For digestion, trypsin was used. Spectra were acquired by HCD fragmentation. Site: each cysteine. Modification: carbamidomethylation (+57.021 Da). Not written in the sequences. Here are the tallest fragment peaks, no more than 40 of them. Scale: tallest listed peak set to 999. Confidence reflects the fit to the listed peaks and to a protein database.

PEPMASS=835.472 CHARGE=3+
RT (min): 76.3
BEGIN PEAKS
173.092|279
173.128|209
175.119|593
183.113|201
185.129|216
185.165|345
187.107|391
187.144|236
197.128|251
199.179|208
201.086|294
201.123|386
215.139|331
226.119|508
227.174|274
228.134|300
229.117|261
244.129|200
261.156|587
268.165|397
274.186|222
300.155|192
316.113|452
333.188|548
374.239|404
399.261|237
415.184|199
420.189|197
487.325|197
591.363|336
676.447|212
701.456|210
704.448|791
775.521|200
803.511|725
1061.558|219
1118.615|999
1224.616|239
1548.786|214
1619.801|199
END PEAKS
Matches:
1. Q[Ammonia-loss]RPLLIVAEDVESDALATLILNK	0.35
Precursor neutral mass: 2503.394 Da
Assignments:
261.156 y2
374.239 y3
487.325 y4
701.456 y6
591.363 b5
704.448 b6
803.511 b7
1118.615 b10
1548.786 b14
1619.801 b15
244.129 y2-17
676.447 a6
775.521 a7
300.155 int(VAE)
316.113 int(AED)
399.261 int(LATL)
415.184 int(VAED)